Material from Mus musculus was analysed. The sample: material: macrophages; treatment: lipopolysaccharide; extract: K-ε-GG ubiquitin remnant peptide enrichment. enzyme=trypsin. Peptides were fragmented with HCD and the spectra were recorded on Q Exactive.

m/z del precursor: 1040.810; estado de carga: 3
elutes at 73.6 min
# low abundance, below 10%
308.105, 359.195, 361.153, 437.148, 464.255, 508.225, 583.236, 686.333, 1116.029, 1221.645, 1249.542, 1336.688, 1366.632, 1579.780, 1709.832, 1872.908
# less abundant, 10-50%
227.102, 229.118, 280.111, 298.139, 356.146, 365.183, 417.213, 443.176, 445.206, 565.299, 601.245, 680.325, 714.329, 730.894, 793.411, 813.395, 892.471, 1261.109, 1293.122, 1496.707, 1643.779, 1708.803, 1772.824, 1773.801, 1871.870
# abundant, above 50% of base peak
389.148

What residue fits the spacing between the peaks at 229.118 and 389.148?
Gap: 160.030 | Match: cysteine (C) with carbamidomethylation | Residue mass: 160.031

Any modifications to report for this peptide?
Yes. Reportable: carbamidomethylation on C3, carbamidomethylation on C15, a diglycine remnant of ubiquitin on K18 and oxidation on M24.

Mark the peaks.
y3 (365.183); y4 (464.255); y5 (565.299); y6 (680.325); y7 (793.411); y8 (892.471); y10 (1221.645); y11 (1336.688); y12 (1496.707); y13 (1643.779); y14 (1772.824); y15 (1871.870); y22^2+ (1293.122); y23^2+ (1366.632); b2 (229.118); b3 (389.148); b11 (1249.542); y13-CH4SO (1579.780); y13-H2O^2+ (813.395); y22-CH4SO^2+ (1261.109); a3 (361.153); PE internal (227.102); C[+57.0215]F-CO internal (280.111); C[+57.0215]F internal (308.105); PEE internal (356.146); SSAL internal (359.195); EC[+57.0215]F internal (437.148); PEES internal (443.176); DSK[+114.0429] internal (445.206); PEESSA internal (601.245)

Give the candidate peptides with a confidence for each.
VEC[+57.0215]FPEESSALVEFC[+57.0215]DSK[+114.0429]VLDTVM[+15.9949]AK
Estimated probability: 0.99

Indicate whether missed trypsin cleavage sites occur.
Zero missed sites.